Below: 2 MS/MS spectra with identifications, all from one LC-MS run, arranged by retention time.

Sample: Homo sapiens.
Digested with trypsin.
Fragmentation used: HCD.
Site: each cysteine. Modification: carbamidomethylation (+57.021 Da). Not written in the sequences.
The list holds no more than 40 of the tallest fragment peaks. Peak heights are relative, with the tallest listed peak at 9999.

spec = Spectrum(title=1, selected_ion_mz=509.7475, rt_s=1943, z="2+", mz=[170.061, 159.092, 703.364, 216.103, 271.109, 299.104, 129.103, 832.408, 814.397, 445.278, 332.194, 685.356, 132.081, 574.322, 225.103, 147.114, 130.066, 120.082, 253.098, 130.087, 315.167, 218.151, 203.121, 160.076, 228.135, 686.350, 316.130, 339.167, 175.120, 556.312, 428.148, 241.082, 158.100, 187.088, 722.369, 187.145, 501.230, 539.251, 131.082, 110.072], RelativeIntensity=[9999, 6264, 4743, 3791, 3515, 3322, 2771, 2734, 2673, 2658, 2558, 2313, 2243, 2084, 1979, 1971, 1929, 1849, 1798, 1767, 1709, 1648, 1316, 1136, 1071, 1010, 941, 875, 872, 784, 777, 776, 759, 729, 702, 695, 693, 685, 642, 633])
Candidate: WEQ[Deamidated]ELNAK
Posterior probability: 99%
Other contenders: nothing close
Precursor neutral mass: 1017.480 Da
Fragment assignments: 129.103 y1-H2O; 130.087 y1-NH3; 147.114 y1; 159.092 immonium W; 218.151 y2; 228.135 int. LN; 315.167 y3-NH3; 316.130 b2; 332.194 y3; 428.148 b3-NH3; 445.278 y4; 501.230 p-NH3^2+; 556.312 y5-H2O; 574.322 y5; 685.356 y6-H2O; 703.364 y6; 814.397 y7-H2O; 832.408 y7

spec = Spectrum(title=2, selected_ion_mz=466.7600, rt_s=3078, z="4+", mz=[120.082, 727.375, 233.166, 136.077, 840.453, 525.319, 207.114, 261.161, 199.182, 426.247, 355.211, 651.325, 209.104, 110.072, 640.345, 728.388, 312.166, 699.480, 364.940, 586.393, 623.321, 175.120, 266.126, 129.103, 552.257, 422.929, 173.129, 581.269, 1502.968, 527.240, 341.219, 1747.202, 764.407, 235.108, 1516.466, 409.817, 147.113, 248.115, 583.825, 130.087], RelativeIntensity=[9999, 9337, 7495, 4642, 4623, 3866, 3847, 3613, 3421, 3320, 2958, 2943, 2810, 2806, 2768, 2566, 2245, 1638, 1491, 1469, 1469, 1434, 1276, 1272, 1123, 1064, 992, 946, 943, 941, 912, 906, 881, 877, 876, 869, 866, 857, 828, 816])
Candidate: ASQHQVLFLLSDVAHAK
Posterior probability: 99%
Other contenders: nothing close
Precursor neutral mass: 1863.011 Da
Fragment assignments: 110.072 immonium H; 120.082 immonium F; 129.103 y1-H2O; 130.087 y1-NH3; 147.113 y1; 209.104 int. AH; 233.166 int. LF-CO; 261.161 int. LF; 266.126 int. QH; 312.166 y6-NH3^2+; 341.219 int. QVL; 355.211 y3; 426.247 y4; 525.319 y5; 552.257 b5; 623.321 y6-NH3; 640.345 y6; 651.325 b6; 727.375 y7; 764.407 b7; 840.453 y8